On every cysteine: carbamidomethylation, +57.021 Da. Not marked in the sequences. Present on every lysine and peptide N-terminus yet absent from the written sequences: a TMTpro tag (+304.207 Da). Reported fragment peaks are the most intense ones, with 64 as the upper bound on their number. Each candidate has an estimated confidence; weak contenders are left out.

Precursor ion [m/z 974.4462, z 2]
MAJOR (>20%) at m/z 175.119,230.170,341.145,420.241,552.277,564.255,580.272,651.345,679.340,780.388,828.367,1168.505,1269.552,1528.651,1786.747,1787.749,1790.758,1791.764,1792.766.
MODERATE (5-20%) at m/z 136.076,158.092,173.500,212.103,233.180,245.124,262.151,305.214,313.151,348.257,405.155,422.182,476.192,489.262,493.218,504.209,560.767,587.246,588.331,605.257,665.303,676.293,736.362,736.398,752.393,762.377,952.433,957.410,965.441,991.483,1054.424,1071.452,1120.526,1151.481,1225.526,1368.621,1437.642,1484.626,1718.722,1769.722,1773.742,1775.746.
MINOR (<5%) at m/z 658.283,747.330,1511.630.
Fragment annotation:
| m/z | ion |
|---|---|
| 136.076 | Imm-Y |
| 158.092 | y1-NH3+ |
| 175.119 | y1+ |
| 212.103 | int(PN) |
| 245.124 | y2-NH3+ |
| 262.151 | y2+ |
| 305.214 | whole tag |
| 313.151 | int(TPN) |
| 341.145 | int(PNE) |
| 405.155 | y3-NH3+ |
| 420.241 | b1+ |
| 422.182 | y3+ |
| 476.192 | y4-NH3+ |
| 493.218 | y4+ |
| 504.209 | int(PNEY) |
| 552.277 | a2+ |
| 564.255 | y5+ |
| 580.272 | b2+ |
| 605.257 | int(PNEYT) |
| 651.345 | a3+ |
| 665.303 | y6+ |
| 676.293 | int(PNEYTA) |
| 679.340 | b3+ |
| 752.393 | a4+ |
| 762.377 | b4-H2O+ |
| 780.388 | b4+ |
| 828.367 | y7+ |
| 957.410 | y8+ |
| 965.441 | p-H2O++ |
| 991.483 | b6+ |
| 1054.424 | y9-NH3+ |
| 1071.452 | y9+ |
| 1120.526 | b7+ |
| 1151.481 | y10-NH3+ |
| 1168.505 | y10+ |
| 1269.552 | y11+ |
| 1368.621 | y12+ |
| 1511.630 | y13-NH3+ |
| 1528.651 | y13+ |
Best candidate: DCVTPNEYTAACSR
Match confidence: 99%
Next best: none close
Modifications: only the fixed ones
Formula: C73[13C]7H127N21[15N]2O29S2
Mass error: -0.4 ppm
Share of listed intensity explained: 72%
Bonds covered: 13 of 13
Precursor neutral mass: 1946.878 Da
Residues the ladder does not order: none

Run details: The sample was taken from Rattus norvegicus. Sample details: material: whole brain. Cleavage enzyme: trypsin. Note that the data were acquired on Orbitrap Fusion with HCD fragmentation.